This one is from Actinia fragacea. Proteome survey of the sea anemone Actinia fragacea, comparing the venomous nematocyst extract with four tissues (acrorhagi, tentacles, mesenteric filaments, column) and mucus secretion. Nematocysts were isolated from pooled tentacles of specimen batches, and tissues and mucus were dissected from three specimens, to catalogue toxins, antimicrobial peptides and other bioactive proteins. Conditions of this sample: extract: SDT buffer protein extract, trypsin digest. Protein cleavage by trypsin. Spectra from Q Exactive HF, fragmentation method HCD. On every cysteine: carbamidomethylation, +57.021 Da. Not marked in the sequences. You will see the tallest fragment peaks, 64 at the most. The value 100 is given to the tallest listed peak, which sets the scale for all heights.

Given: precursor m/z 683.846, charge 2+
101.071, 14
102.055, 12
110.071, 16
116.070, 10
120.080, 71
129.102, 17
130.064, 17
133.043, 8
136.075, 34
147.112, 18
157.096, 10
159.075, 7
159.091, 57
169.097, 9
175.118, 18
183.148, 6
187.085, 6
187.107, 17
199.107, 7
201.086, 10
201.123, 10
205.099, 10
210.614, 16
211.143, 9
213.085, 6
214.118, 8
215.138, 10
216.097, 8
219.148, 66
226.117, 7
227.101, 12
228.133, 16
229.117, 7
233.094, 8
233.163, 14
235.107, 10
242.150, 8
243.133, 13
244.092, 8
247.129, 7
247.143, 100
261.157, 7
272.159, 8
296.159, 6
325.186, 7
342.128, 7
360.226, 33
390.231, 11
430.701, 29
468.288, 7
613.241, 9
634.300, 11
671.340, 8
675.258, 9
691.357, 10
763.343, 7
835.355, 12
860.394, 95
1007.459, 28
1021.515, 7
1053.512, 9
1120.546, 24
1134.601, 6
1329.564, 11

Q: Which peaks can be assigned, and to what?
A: 147.112 y1 +K, 390.231 y4 +AAT, 634.300 y6 +DE, 763.343 y7 +E, 860.394 y8 +P, 430.701 y8^2, 1007.459 y9 +F, 1120.546 y10 +L, 247.143 b2 +FV, 360.226 b3 +L, 129.102 y1-H2O, 219.148 a2, 199.107 int. PE-CO, 201.086 int. EA, 227.101 int. PE, 233.163 int. LF-CO, 261.157 int. LF, 342.128 int. PED, 613.241 int. PEDEAA, 102.055 E immonium, 120.080 F immonium

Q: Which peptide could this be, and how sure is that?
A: FVLFPEDEAATK
ID confidence: 99%

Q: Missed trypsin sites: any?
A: There are none.

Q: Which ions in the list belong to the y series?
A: y1, y4, y6, y7, y8, y9 and y10.

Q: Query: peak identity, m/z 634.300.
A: The signal at m/z 634.300 corresponds to y6, namely the last 6 residues (DEAATK), charge 1+.